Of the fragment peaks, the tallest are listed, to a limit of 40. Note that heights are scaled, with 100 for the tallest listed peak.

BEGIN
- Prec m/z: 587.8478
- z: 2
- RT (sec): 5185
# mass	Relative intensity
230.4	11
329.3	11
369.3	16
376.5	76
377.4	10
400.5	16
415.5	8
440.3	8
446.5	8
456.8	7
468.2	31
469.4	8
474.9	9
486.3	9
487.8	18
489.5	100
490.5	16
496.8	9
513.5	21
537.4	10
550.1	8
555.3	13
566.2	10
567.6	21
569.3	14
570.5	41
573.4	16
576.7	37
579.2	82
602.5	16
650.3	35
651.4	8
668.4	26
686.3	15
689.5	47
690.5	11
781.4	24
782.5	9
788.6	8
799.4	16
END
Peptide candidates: {"EQEVSILK[TMT6plex]": "99%"}
Modified residues: a TMT 6/10/11-plex tag on K8 | Monoisotopic mass: 1173.6808 Da | Precursor mass error: +0.2 ppm | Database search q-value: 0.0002 | Protein: Myosin-9 (Myh9, Q8VDD5) | Organism: Mus musculus | Measured neutral mass: 1173.681 Da | Residues the ladder does not order: E1-E3
Assignments: 376.5 = y1; 377.4 = y1+i; 468.2 = b4-18; 469.4 = b4-18+i; 486.3 = b4; 489.5 = y2; 490.5 = y2+i; 555.3 = b5-18; 573.4 = b5; 579.2 = p-18^2; 602.5 = y3; 668.4 = b6-18; 686.3 = b6; 689.5 = y4; 690.5 = y4+i; 781.4 = b7-18; 782.5 = b7-18+i; 788.6 = y5; 799.4 = b7

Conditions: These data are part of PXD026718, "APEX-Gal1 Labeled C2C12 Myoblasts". Origin (species): Mus musculus. Conditions of this sample: strain: C2C12; material: myoblast cells; treatment: APEX-galectin-1 proximity labeling; extract: streptavidin enrichment of biotinylated proteins. Enzyme used for proteolysis: trypsin. Measured on Orbitrap Fusion (CID). Fragment tolerance: 0.5 m/z.